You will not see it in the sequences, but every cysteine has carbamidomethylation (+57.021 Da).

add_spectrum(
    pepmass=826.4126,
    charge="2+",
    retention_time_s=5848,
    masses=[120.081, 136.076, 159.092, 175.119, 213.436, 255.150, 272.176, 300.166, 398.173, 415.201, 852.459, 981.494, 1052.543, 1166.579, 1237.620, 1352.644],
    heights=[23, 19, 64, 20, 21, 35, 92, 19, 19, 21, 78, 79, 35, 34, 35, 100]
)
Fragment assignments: 1352.644 is y13; 272.176 is a2; 981.494 is y9; 852.459 is y8; 159.092 is immonium W; 1237.620 is y12; 1052.543 is y10; 1166.579 is y11; 120.081 is immonium F; 415.201 is b3; 175.119 is y1; 300.166 is b2
Proposed peptide: WLDANAESFSGLVSR
Chance of being right: 90%
Next best: -
Modifications: none
Precursor error: +6.3 ppm
Explained intensity: 86%
Bond coverage: 7 of 14
Neutral mass: 1650.811 Da

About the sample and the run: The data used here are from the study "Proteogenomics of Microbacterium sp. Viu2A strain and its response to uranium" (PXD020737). Sample organism: Microbacterium sp. Sample conditions: strain: Viu2A. The sample was digested using trypsin. Data acquired on Q Exactive HF.